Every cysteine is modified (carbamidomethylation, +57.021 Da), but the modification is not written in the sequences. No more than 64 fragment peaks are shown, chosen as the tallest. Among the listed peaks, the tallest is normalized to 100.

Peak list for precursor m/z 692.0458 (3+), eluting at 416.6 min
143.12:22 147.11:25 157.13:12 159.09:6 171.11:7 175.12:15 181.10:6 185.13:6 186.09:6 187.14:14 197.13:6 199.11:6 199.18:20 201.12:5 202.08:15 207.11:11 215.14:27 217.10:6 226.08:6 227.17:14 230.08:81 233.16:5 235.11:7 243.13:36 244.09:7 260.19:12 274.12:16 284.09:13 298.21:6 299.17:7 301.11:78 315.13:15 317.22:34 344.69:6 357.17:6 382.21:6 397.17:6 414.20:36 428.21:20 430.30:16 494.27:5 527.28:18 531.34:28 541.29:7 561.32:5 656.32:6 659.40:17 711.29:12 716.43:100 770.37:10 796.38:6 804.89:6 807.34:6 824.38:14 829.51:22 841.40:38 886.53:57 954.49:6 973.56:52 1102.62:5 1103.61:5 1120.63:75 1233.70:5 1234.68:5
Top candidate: NDALIENAIFSGIGQTLGLK
Certainty: almost certain, 99%
Formula: C92H152N24O30
Calculated monoisotopic mass: 2073.1106 Da
Mass error: +2.4 ppm
Intensity explained: 87%
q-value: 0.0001
Protein: AB hydrolase-1 domain-containing protein (TRIADDRAFT_61960, B3SCG3)
Marked peaks: y1 at 147.11, y2 at 260.19, y3 at 317.22, y4 at 430.30, y5 at 531.34, y6 at 659.40, y7 at 716.43, y8 at 829.51, y9 at 886.53, y10 at 973.56, y11 at 1120.63, b2 at 230.08, b3 at 301.11, b4 at 414.20, b5 at 527.28, b6 at 656.32, b8 at 841.40, y11-H2O at 1102.62, b3-NH3 at 284.09, b4-NH3 at 397.17, b8-NH3 at 824.38, a2 at 202.08, int(GI-CO) at 143.12, int(AL-CO) at 157.13, int(GI) at 171.11, int(AL) at 185.13, int(NA) at 186.09, int(TL-CO) at 187.14, int(TL-H2O) at 197.13, int(LI-CO) at 199.18, int(FS-CO) at 207.11, int(TL) at 215.14, int(FS-H2O) at 217.10, int(EN-H2O) at 226.08, int(LI) at 227.17, int(FS) at 235.11, int(IE) at 243.13, int(EN) at 244.09, int(ALI) at 298.21, int(NAI) at 299.17, int(ENA) at 315.13, int(IEN) at 357.17, int(IENA) at 428.21, y11-H2O M+1 at 1103.61

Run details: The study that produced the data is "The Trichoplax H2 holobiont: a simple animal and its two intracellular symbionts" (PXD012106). Sample species: Trichoplax sp. H2. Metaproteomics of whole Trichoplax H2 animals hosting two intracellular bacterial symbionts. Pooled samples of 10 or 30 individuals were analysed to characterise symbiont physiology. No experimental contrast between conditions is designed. Enzymatic digestion was performed using trypsin. MS2 spectra: HCD, acquired on Q Exactive.